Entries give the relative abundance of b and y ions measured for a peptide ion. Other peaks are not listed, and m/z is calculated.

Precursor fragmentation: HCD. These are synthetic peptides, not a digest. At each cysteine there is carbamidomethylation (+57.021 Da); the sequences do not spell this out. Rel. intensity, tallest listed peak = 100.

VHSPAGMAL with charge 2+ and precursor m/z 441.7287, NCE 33
1) 132.102=100.0 (y1)
2) 203.139=37.2 (y2)
3) 237.135=25.1 (b2)
4) 324.167=31.2 (b3)
5) 492.257=2.4 (b5)
6) 549.278=31.0 (b6)
7) 680.318=34.9 (b7)
8) 751.356=6.7 (b8)

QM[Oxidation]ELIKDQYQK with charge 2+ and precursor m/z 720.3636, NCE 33
1) 147.113=38.5 (y1)
2) 275.171=28.9 (y2)
3) 276.101=25.9 (b2)
4) 405.144=13.6 (b3)
5) 438.235=26.7 (y3)
6) 518.228=24.5 (b4)
7) 518.295=3.3 (y8^2)
8) 566.293=33.4 (y4)
9) 582.817=17.6 (y9^2)
10) 631.312=10.7 (b5)
11) 647.311=11.1 (b10^2)
12) 656.334=22.2 (y10^2)
13) 681.320=57.8 (y5)
14) 809.415=100.0 (y6)
15) 874.434=10.5 (b7)
16) 922.499=75.7 (y7)
17) 1035.583=34.3 (y8)
18) 1164.626=40.5 (y9)

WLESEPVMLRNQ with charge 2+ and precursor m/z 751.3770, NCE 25
1) 147.076=2.2 (y1)
2) 261.119=3.1 (y2)
3) 300.171=27.5 (b2)
4) 417.220=9.0 (y3)
5) 429.213=16.7 (b3)
6) 493.758=0.3 (y8^2)
7) 516.245=6.0 (b4)
8) 530.305=8.4 (y4)
9) 601.795=2.6 (y10^2)
10) 621.321=0.5 (b10^2)
11) 645.288=17.3 (b5)
12) 658.337=2.2 (y11^2)
13) 661.345=11.6 (y5)
14) 678.342=1.9 (b11^2)
15) 760.413=2.9 (y6)
16) 841.409=2.5 (b7)
17) 857.466=100.0 (y7)
18) 972.450=1.8 (b8)
19) 986.509=10.7 (y8)
20) 1073.541=25.2 (y9)
21) 1085.534=1.2 (b9)
22) 1202.583=36.8 (y10)
23) 1241.635=2.8 (b10)
24) 1315.667=4.0 (y11)
25) 1355.678=1.3 (b11)

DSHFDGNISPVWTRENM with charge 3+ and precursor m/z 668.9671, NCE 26
1) 150.058=7.3 (y1)
2) 203.066=0.6 (b2)
3) 264.101=3.0 (y2)
4) 340.125=3.1 (b3)
5) 387.146=5.1 (b7^2)
6) 418.690=7.7 (y6^2)
7) 443.688=16.3 (b8^2)
8) 487.204=39.5 (b9^2)
9) 516.750=100.0 (y8^2)
10) 535.731=9.1 (b10^2)
11) 549.245=7.3 (y4)
12) 560.266=20.8 (y9^2)
13) 585.265=2.4 (b11^2)
14) 602.221=3.4 (b5)
15) 650.293=26.5 (y5)
16) 659.242=2.1 (b6)
17) 678.304=2.7 (b12^2)
18) 773.285=65.4 (b7)
19) 806.879=2.7 (b14^2)
20) 836.372=65.2 (y6)
21) 871.400=3.5 (b15^2)
22) 886.369=36.9 (b8)
23) 928.422=5.2 (b16^2)
24) 935.440=14.7 (y7)
25) 973.401=34.2 (b9)
26) 1032.493=83.0 (y8)
27) 1119.525=7.4 (y9)
28) 1169.522=6.3 (b11)

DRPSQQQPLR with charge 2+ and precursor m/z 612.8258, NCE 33
1) 175.119=10.8 (y1)
2) 272.135=12.3 (b2)
3) 356.672=0.7 (b6^2)
4) 385.256=4.1 (y3)
5) 420.702=1.9 (b7^2)
6) 428.735=0.2 (y7^2)
7) 456.220=0.5 (b4)
8) 469.228=1.2 (b8^2)
9) 477.262=12.3 (y8^2)
10) 513.314=1.6 (y4)
11) 555.312=100.0 (y9^2)
12) 584.279=1.3 (b5)
13) 641.373=2.3 (y5)
14) 712.337=2.0 (b6)
15) 769.432=1.3 (y6)
16) 840.396=7.4 (b7)
17) 856.464=1.5 (y7)
18) 953.516=20.3 (y8)
19) 1050.533=4.3 (b9)

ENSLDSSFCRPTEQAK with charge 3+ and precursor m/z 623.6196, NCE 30
1) 147.113=5.9 (y1)
2) 218.150=4.4 (y2)
3) 244.093=5.8 (b2)
4) 331.125=2.7 (b3)
5) 346.208=1.9 (y3)
6) 415.230=1.8 (y7^2)
7) 495.245=3.9 (y8^2)
8) 568.779=7.0 (y9^2)
9) 612.296=16.2 (y10^2)
10) 655.812=48.5 (y11^2)
11) 673.352=4.7 (y6)
12) 713.325=100.0 (y12^2)
13) 769.867=20.7 (y13^2)
14) 813.383=30.4 (y14^2)
15) 829.453=0.5 (y7)
16) 870.404=2.5 (y15^2)
17) 989.483=1.6 (y8)
18) 1136.552=1.2 (y9)
19) 1223.584=0.5 (y10)

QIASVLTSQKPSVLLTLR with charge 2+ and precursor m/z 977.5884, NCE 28
1) 175.119=14.0 (y1)
2) 242.150=13.0 (b2)
3) 288.203=2.0 (y2)
4) 313.187=8.1 (b3)
5) 389.251=11.4 (y3)
6) 400.219=10.3 (b4)
7) 499.287=15.8 (b5)
8) 502.335=7.4 (y4)
9) 612.372=12.0 (b6)
10) 615.419=10.6 (y5)
11) 621.382=2.8 (y11^2)
12) 671.906=5.8 (y12^2)
13) 713.419=8.4 (b7)
14) 728.448=17.3 (y13^2)
15) 777.983=7.3 (y14^2)
16) 821.499=23.7 (y15^2)
17) 857.017=44.3 (y16^2)
18) 898.572=100.0 (y8)
19) 913.559=8.6 (y17^2)
20) 928.510=11.7 (b9)
21) 1026.667=35.8 (y9)
22) 1056.605=9.6 (b10)
23) 1154.726=23.1 (y10)
24) 1241.758=46.9 (y11)
25) 1342.805=46.5 (y12)
26) 1455.889=38.4 (y13)
27) 1554.958=3.4 (y14)

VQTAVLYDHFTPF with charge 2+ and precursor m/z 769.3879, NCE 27
1) 166.086=0.9 (y1)
2) 228.134=37.9 (b2)
3) 263.139=100.0 (y2)
4) 329.182=9.9 (b3)
5) 364.187=5.0 (y3)
6) 400.219=9.1 (b4)
7) 499.287=5.5 (b5)
8) 587.798=0.4 (b10^2)
9) 612.372=1.9 (b6)
10) 638.322=1.0 (b11^2)
11) 648.314=3.9 (y5)
12) 686.848=1.0 (b12^2)
13) 719.854=0.4 (y12^2)
14) 763.341=4.1 (y6)
15) 890.462=0.5 (b8)
16) 926.404=7.8 (y7)
17) 1027.521=2.4 (b9)
18) 1039.488=13.5 (y8)
19) 1138.557=8.7 (y9)
20) 1174.589=5.3 (b10)
21) 1209.594=7.5 (y10)
22) 1275.637=29.7 (b11)
23) 1310.642=24.1 (y11)

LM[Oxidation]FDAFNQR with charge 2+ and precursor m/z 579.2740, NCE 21
1) 175.119=2.5 (y1)
2) 261.127=50.2 (b2)
3) 303.178=3.0 (y2)
4) 408.195=10.9 (b3)
5) 417.220=9.9 (y3)
6) 449.214=2.3 (y7^2)
7) 522.732=22.2 (y8^2)
8) 523.222=12.8 (b4)
9) 564.289=13.8 (y4)
10) 594.259=5.2 (b5)
11) 635.326=13.0 (y5)
12) 741.328=3.2 (b6)
13) 750.353=19.5 (y6)
14) 855.371=1.5 (b7)
15) 897.421=100.0 (y7)
16) 983.429=0.8 (b8)
17) 1044.457=2.4 (y8)

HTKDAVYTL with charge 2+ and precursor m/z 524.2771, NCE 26
1) 132.102=24.7 (y1)
2) 233.150=100.0 (y2)
3) 239.114=11.4 (b2)
4) 326.674=6.3 (b6^2)
5) 396.213=9.9 (y3)
6) 408.206=23.7 (b7^2)
7) 458.730=44.6 (b8^2)
8) 553.273=8.1 (b5)
9) 652.341=44.9 (b6)
10) 809.440=6.8 (y7)
11) 815.405=74.4 (b7)
12) 910.488=13.5 (y8)
13) 916.452=5.2 (b8)

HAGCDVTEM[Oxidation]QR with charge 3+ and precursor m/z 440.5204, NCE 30
1) 175.119=5.8 (y1)
2) 209.103=22.4 (b2)
3) 213.581=0.9 (b4^2)
4) 266.125=4.4 (b3)
5) 271.095=3.3 (b5^2)
6) 290.131=0.9 (y4^2)
7) 303.178=6.8 (y2)
8) 340.655=5.6 (y5^2)
9) 371.153=9.5 (b7^2)
10) 426.155=18.1 (b4)
11) 450.213=16.7 (y3)
12) 541.182=100.0 (b5)
13) 579.255=27.6 (y4)
14) 640.251=15.5 (b6)
15) 680.303=59.4 (y5)
16) 741.298=1.0 (b7)